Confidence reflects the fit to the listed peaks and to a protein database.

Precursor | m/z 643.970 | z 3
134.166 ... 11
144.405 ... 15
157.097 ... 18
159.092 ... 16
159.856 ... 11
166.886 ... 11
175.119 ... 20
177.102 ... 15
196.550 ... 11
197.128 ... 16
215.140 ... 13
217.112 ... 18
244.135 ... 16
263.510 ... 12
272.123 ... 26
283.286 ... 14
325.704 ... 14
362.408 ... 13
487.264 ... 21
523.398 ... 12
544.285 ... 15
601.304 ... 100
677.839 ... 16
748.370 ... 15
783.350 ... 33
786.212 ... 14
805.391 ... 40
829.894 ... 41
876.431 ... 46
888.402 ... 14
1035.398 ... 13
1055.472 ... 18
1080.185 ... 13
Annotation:
- y1, 175.119
- y5, 487.264
- y5(2+), 244.135
- y6, 544.285
- y7, 601.304
- y8, 748.370
- y9, 805.391
- y10, 876.431
- y16(2+), 829.894
- b2, 157.097
- b3, 272.123
- internal-PNRNWD, 783.350
- imm(W), 159.092
Call: GVDPNRNWDAGFGGPGASR 0.99
Elemental formula: C82H120N28O27
Monoisotopic mass: 1928.8878 Da
Cleavages seen: 9 of 18
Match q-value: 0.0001
Protein: Carboxypeptidase A4 (CPA2, A0A671TW43)
Position in protein: 283-301
Organism: Sparus aurata
Neutral mass: 1928.888 Da
Residues whose order the peaks leave open: G1-V2, P4-D9, P15-S18

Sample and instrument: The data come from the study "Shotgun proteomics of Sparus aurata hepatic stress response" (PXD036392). Species of origin: Sparus aurata. Digestion was done with trypsin. Tandem mass spectra were obtained on Q Exactive.